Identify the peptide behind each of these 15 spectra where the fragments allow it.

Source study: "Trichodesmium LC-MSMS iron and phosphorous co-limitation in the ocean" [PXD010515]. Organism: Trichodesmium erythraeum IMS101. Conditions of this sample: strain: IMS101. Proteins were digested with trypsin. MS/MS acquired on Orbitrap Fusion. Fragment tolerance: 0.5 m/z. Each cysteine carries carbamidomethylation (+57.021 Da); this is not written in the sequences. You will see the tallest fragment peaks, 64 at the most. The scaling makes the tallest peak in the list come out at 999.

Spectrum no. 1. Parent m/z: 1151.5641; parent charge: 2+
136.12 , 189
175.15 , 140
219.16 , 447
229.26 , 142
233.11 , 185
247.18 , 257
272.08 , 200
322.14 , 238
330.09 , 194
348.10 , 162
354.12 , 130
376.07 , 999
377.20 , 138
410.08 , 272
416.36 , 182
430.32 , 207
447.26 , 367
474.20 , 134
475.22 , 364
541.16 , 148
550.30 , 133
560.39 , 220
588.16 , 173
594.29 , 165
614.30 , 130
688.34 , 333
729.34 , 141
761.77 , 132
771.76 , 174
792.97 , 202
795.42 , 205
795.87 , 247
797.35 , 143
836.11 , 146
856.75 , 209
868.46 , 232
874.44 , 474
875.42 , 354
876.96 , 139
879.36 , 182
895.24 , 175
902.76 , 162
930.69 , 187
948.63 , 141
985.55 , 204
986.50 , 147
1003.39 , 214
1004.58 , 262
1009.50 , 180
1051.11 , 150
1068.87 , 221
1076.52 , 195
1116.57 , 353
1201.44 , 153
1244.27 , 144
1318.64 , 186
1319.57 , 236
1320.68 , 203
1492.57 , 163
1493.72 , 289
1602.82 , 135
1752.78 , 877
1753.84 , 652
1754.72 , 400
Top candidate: SSEGSLSINQLQKFLS(+79.97)DRGR
Conf.: toss-up, 55%
Alternatives: none of these (toss-up, 45%)
Assigned peaks:
ion	m/z
y1 or b2	175.15
b5-H2O	430.32
y12^2	771.76
b10-H2O	985.55
b10	1003.39
b11	1116.57

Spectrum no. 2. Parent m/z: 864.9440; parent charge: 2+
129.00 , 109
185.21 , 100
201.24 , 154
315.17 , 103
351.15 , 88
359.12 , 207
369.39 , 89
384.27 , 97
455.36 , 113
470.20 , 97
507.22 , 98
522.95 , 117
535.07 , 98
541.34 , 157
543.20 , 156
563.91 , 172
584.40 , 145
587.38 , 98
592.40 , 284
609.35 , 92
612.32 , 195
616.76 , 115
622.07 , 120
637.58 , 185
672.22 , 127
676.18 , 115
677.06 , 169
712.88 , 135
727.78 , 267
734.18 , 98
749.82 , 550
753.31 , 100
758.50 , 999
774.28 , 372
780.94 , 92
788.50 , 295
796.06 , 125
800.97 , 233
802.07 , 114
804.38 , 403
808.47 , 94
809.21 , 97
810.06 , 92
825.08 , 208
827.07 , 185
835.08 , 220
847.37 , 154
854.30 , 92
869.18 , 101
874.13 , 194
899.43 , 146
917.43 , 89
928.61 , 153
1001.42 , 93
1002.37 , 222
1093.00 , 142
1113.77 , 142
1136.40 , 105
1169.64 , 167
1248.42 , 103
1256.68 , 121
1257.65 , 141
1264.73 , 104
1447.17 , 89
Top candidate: MGGNLSGGQQQQLAIAR
Conf.: likely, 70%
Alternatives: none of these (long shot, 30%)
Assigned peaks:
ion	m/z
y3	359.12
y5 or b6-NH3	543.20
a9	774.28
y11	1169.64
y12	1256.68

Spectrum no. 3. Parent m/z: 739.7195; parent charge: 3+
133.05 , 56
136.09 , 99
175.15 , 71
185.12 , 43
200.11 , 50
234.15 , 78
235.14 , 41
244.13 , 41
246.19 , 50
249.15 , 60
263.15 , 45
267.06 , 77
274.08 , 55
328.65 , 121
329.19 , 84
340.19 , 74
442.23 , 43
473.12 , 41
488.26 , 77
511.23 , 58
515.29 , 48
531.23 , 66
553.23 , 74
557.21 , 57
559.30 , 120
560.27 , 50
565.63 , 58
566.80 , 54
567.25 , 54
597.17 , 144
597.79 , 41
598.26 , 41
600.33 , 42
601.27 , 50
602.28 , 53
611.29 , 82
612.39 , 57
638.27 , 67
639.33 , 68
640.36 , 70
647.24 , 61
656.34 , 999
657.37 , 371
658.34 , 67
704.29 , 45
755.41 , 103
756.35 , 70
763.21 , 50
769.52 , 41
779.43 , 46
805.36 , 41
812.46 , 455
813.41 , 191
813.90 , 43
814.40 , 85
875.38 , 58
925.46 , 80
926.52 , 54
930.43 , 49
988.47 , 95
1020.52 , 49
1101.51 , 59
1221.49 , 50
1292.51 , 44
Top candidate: unknown

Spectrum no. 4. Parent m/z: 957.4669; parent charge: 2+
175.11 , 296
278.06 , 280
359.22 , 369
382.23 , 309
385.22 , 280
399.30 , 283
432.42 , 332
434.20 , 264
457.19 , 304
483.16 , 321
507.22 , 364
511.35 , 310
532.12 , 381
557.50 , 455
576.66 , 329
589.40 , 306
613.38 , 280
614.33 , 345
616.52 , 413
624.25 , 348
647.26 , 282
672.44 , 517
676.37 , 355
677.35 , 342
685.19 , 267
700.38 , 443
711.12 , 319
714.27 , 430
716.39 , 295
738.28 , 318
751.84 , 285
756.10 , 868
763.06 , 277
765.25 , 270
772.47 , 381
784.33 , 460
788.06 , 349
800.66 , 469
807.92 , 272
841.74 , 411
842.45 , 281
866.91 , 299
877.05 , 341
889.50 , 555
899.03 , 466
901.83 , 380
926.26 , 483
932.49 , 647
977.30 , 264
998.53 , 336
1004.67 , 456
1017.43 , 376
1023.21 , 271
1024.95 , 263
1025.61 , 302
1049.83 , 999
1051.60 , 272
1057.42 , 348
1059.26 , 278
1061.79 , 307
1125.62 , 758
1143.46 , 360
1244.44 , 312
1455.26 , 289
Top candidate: unidentified

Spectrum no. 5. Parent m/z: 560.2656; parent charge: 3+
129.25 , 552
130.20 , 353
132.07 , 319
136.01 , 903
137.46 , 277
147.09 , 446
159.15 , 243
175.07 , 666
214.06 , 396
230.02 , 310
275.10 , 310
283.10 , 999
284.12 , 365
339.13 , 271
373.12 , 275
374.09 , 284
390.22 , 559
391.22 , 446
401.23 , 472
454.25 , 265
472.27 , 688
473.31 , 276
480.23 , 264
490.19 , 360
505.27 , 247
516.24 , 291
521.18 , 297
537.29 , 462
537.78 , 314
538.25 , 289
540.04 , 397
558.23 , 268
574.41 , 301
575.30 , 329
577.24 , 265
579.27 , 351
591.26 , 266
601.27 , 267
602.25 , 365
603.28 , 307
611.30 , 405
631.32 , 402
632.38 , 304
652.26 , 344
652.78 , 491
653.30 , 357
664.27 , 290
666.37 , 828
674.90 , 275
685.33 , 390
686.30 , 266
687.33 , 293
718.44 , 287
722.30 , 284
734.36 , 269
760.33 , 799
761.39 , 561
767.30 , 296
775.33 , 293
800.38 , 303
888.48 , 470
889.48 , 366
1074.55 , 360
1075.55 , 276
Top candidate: FYFM(+15.99)DAKEDDLIR
Conf.: near certain, 99%
Assigned peaks:
ion	m/z
immonium Y	136.01
y1	175.07
a2	283.10
y3	401.23
y8^2	480.23
y4	516.24
y9^2	537.78
a4	577.24
y10^2	611.30
y5	631.32
b11-H2O^2	687.33
y6	760.33
y7	888.48
y9	1074.55
y9 iso1	1075.55

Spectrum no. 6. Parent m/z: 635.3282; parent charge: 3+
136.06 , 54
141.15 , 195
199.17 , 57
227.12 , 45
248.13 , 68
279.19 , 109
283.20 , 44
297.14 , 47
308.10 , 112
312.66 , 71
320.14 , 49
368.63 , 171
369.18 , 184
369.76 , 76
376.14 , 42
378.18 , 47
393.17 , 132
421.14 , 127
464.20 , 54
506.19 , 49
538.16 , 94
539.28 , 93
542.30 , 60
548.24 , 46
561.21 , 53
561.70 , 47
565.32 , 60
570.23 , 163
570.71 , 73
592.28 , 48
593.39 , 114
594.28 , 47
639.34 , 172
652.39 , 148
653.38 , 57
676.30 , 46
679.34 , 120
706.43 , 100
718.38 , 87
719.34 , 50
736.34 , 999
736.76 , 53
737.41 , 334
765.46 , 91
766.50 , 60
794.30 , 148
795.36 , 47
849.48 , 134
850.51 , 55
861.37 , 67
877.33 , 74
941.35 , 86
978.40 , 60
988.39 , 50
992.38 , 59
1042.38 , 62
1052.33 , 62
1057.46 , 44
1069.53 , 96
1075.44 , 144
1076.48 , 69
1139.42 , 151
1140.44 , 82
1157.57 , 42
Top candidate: unknown

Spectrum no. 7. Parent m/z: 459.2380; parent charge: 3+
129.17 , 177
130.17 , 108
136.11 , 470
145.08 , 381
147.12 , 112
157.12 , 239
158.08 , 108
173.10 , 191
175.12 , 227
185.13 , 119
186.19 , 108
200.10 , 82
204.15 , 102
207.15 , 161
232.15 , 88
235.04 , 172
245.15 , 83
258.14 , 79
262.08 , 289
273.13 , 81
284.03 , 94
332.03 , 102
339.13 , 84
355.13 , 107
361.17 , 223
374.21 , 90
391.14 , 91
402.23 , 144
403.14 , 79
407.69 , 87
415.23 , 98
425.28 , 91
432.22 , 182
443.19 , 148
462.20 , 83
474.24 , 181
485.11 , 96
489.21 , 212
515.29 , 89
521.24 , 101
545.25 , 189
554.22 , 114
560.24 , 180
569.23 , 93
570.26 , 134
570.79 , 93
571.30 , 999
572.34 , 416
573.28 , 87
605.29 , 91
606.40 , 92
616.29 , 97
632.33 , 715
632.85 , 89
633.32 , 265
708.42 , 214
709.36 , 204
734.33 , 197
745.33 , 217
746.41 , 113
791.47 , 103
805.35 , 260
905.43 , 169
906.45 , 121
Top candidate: unidentified

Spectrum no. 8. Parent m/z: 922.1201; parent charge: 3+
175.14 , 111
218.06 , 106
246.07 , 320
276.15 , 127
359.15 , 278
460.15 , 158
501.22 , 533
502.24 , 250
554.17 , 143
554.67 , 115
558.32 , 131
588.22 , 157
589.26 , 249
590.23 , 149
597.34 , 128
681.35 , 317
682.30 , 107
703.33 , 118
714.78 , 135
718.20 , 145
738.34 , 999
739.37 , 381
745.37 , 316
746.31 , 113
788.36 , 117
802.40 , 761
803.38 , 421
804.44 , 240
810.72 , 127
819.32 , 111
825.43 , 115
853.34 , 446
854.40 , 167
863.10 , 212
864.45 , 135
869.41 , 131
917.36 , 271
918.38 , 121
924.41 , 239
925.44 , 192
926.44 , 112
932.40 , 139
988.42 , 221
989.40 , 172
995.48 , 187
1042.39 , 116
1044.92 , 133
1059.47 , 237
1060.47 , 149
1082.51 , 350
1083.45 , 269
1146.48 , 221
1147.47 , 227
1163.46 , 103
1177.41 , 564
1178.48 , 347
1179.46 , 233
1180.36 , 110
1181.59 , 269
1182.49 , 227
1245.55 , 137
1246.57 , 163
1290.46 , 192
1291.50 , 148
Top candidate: no confident match

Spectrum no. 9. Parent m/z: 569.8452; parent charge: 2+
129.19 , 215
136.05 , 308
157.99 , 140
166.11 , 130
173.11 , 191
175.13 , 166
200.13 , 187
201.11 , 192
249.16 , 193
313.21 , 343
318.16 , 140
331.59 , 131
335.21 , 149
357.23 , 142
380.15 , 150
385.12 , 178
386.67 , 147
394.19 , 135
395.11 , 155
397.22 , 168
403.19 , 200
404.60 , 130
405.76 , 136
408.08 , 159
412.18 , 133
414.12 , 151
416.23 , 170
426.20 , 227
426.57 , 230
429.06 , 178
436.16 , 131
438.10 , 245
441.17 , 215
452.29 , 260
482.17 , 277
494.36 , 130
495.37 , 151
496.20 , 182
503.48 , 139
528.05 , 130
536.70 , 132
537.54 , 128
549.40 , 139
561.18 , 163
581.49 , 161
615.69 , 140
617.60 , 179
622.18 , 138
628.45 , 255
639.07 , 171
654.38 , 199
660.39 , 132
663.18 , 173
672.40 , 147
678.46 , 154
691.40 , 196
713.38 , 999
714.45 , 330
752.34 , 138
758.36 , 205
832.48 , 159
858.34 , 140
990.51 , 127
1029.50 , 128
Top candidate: unknown

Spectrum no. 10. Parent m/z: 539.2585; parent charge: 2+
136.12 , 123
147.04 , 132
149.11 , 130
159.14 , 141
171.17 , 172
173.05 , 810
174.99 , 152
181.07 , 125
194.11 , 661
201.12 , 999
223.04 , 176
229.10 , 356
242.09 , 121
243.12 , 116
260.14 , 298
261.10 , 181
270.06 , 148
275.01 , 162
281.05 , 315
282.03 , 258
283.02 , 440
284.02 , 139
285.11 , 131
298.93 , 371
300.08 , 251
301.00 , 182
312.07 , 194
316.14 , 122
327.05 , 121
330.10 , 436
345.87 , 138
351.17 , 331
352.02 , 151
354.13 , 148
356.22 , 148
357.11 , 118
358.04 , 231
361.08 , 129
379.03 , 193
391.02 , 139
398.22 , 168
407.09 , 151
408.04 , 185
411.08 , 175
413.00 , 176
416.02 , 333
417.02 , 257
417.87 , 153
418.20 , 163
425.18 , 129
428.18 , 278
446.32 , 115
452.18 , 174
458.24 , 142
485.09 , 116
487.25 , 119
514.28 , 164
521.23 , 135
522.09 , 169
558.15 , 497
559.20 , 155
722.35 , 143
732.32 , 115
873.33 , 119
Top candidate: DIEEAIFSGP
Conf.: very likely, 95%
Assigned peaks:
ion	m/z
y2	173.05
a2	201.12
b2	229.10
y3-H2O	242.09
y3	260.14
a3	330.10
b3	358.04
y4	407.09
b4	487.25
b5	558.15
b5 iso1	559.20

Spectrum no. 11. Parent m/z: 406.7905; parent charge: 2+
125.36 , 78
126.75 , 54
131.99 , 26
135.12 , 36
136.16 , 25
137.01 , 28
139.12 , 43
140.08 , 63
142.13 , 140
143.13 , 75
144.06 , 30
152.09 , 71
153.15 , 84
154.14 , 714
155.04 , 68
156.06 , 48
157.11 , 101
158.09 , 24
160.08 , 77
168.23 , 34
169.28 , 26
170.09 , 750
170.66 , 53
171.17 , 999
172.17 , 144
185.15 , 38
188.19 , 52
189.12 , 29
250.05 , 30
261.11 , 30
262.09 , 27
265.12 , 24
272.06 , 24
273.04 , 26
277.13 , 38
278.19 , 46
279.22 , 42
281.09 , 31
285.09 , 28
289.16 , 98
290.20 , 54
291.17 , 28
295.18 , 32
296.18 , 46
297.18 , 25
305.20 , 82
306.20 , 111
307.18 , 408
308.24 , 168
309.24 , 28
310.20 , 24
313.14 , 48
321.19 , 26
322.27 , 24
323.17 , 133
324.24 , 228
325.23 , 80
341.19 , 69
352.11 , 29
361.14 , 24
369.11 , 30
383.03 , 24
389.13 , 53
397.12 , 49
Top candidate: none found

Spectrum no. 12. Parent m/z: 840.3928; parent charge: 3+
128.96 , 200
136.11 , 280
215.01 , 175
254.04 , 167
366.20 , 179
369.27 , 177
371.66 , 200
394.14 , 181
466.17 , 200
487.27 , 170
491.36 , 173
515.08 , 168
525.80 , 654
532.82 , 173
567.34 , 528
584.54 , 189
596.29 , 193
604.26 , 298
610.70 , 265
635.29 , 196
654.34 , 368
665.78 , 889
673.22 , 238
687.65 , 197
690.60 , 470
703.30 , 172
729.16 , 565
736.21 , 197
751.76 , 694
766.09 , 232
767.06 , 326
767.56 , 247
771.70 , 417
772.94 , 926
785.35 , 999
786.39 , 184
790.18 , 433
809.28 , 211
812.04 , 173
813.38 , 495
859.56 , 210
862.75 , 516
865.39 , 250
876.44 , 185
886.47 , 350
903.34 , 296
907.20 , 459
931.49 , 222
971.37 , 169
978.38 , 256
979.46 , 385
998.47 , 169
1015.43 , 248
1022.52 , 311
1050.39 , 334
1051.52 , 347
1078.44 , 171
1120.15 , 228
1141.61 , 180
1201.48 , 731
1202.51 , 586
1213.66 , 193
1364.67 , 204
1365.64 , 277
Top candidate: no confident match

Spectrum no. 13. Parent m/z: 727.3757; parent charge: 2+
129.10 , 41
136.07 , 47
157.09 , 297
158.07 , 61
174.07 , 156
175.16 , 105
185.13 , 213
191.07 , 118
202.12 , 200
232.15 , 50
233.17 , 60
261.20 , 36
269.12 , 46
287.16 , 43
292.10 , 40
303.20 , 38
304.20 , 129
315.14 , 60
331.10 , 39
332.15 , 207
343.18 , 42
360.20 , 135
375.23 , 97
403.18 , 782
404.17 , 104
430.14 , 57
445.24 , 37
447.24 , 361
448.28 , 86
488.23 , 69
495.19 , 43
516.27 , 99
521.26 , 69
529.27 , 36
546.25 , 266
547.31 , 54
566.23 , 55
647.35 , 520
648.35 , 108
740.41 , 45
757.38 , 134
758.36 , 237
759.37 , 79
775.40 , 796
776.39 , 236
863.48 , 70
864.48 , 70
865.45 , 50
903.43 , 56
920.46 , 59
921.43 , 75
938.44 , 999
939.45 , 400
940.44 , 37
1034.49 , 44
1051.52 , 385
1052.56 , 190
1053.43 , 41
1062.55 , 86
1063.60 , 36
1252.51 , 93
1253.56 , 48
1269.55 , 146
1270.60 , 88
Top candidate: LDSSHRQNLVER
Conf.: toss-up, 55%
Alternatives: none of these (toss-up, 45%)
Assigned peaks:
ion	m/z
y1-H2O	157.09
y1	175.16
y2-NH3	287.16
y2	304.20
a4	375.23
y3 or b4	403.18
y4	516.27
y6-H2O	740.41
y6	758.36
y6 iso1	759.37
b8-H2O	920.46
b8-NH3	921.43
b8	938.44
b8 iso1	939.45
y8	1051.52
y8 iso1	1052.56

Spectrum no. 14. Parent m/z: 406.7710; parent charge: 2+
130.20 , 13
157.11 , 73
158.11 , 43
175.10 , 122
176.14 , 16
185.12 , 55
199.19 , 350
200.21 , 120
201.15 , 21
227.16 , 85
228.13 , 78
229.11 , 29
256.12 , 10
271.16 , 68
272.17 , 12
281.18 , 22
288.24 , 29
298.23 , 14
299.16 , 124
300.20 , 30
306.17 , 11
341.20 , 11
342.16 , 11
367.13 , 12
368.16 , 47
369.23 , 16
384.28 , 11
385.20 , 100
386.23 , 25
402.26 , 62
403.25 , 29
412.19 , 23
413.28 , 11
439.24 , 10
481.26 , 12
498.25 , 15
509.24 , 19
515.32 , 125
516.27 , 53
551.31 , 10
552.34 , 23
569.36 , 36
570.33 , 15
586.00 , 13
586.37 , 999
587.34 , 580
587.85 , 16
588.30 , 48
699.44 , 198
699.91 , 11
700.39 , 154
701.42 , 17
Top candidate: IIAINLR
Conf.: likely, 80%
Alternatives: ILANILR (long shot, 15%)
Assigned peaks for the first candidate:
ion	m/z
y1-H2O	157.11
y1	175.10
a2	199.19
b2	227.16
y2-NH3	271.16
b3-NH3	281.18
y2	288.24
y3-NH3	385.20
y3-NH3 iso1	386.23
y3	402.26
y4	515.32
y4 iso1	516.27
y5-NH3	569.36
y5-NH3 iso1	570.33
y5	586.37
y6	699.44

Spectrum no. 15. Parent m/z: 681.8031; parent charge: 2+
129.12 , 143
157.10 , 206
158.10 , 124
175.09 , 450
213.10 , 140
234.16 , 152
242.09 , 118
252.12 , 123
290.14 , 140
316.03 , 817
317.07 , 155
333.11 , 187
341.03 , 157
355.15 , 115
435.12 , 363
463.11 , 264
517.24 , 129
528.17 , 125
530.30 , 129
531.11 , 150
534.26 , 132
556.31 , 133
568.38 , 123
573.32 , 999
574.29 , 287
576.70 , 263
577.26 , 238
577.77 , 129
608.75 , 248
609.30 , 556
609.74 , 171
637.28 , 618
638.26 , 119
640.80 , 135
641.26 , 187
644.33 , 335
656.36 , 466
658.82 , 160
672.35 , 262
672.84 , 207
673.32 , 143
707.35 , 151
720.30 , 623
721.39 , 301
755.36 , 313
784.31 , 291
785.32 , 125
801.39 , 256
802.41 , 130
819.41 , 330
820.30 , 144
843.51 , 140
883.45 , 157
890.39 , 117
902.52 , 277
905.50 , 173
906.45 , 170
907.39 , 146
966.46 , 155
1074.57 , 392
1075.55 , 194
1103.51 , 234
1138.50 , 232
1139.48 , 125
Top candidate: none found